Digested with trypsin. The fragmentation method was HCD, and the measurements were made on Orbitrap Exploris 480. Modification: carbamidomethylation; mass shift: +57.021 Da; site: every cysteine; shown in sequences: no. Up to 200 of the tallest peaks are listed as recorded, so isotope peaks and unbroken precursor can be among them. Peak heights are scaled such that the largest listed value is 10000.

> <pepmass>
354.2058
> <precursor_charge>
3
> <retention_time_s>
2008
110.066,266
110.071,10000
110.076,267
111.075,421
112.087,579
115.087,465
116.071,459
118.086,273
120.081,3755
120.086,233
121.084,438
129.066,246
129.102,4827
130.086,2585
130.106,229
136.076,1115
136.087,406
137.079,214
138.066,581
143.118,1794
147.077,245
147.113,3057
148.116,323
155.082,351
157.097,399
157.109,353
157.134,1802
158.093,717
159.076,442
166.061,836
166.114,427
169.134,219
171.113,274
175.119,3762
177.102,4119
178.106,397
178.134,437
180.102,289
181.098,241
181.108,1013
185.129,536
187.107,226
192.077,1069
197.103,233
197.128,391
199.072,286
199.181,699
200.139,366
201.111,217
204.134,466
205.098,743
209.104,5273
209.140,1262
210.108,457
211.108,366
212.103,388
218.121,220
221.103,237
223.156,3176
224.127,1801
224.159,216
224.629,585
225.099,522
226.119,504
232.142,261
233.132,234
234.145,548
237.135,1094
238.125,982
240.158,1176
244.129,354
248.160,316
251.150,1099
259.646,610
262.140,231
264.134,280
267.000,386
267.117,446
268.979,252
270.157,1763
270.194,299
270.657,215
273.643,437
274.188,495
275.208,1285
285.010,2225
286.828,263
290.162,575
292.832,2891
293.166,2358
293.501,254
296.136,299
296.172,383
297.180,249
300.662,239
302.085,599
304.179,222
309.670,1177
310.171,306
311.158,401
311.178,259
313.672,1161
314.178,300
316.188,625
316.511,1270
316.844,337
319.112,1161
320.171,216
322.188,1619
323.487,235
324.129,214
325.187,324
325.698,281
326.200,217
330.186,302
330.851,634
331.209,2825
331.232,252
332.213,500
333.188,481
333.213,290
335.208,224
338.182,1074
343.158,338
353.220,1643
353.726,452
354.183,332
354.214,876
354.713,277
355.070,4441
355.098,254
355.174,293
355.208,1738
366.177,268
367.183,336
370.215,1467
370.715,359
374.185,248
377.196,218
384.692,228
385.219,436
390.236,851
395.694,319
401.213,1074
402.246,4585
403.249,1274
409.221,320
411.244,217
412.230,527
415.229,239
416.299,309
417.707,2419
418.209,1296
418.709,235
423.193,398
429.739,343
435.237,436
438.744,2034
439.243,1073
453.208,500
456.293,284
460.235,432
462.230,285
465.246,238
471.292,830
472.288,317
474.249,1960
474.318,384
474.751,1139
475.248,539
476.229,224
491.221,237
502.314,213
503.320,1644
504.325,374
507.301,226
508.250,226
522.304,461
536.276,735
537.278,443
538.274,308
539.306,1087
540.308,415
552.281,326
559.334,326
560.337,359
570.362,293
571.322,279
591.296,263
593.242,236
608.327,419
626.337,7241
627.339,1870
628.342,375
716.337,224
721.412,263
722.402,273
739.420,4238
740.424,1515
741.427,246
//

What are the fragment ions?
175.119 [y1] | 274.188 [y2] | 331.209 [y3] | 402.246 [y4] | 539.306 [y5] | 270.157 [y5(2+)] | 626.337 [y6] | 313.672 [y6(2+)] | 739.420 [y7] | 370.215 [y7(2+)] | 438.744 [y8(2+)] | 292.832 [y8(3+)] | 316.511 [y9(3+)] | 185.129 [b2] | 322.188 [b3] | 522.304 [b5] | 330.186 [b6(2+)] | 157.109 [y1-18] | 158.093 [y1-17] | 385.219 [y4-17] | 608.327 [y6-18] | 721.412 [y7-18] | 429.739 [y8-18(2+)] | 304.179 [b3-18] | 157.134 [a2] | 296.136 [internal SHA] | 320.171 [internal HIS-18] | 338.182 [internal HIS] | 409.221 [internal AHIS] | 110.071 [H immonium] | 112.087 [R-17 immonium] | 111.075 [H immonium 13C] | 270.657 [y5(2+) 13C] | 293.166 [y8(3+) 13C] | 293.501 [y8(3+) 13C2] | 316.844 [y9(3+) 13C] | 332.213 [y3 13C] | 370.715 [y7(2+) 13C] | 403.249 [y4 13C] | 439.243 [y8(2+) 13C] | 540.308 [y5 13C] | 627.339 [y6 13C] | 628.342 [y6 13C2] | 740.424 [y7 13C] | 741.427 [y7 13C2]

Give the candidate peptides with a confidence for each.
LAHISHAGVR
How sure: almost certain